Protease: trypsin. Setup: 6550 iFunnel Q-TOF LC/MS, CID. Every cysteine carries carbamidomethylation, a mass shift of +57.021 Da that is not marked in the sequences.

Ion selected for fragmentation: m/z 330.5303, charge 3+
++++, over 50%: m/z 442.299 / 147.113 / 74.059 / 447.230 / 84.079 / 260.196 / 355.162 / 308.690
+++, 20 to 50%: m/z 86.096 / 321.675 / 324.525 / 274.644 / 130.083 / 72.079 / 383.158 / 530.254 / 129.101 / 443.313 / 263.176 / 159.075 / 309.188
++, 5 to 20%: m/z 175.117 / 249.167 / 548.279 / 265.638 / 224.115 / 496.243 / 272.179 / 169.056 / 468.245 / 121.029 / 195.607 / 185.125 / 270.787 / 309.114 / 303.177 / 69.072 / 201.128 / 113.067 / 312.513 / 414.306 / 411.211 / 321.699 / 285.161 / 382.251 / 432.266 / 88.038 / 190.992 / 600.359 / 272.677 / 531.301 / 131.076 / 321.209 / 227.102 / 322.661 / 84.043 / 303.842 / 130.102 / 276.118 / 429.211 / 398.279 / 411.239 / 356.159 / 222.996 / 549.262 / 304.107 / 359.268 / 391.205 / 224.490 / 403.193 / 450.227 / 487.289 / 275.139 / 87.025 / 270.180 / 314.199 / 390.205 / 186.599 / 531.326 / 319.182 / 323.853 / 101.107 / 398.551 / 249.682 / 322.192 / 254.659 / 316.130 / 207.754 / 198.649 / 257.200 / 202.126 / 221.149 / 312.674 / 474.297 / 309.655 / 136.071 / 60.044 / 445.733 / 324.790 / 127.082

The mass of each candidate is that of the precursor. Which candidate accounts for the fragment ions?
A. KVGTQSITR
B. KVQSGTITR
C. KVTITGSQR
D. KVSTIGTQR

C (KVTITGSQR). Number of matched b and y ions: 1 for A, 1 for B, 10 for C and 2 for D.

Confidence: fairly high
Peaks accounted for: 60.044 imm S, 72.079 imm V, 74.059 imm T, 84.043 imm Q-NH3, 84.079 imm K-NH3, 86.096 imm L/I, 101.107 a(1), 175.117 y(1), 195.607 y(3)++, 224.115 y(4)++, 263.176 b(5)-H2O++, 265.638 y(5)-H2O++, 272.179 b(5)++, 274.644 y(5)++, 303.177 y(2), 324.525 prec-H2O+++, 390.205 y(3), 414.306 a(4), 442.299 b(4), 447.230 y(4), 548.279 y(5)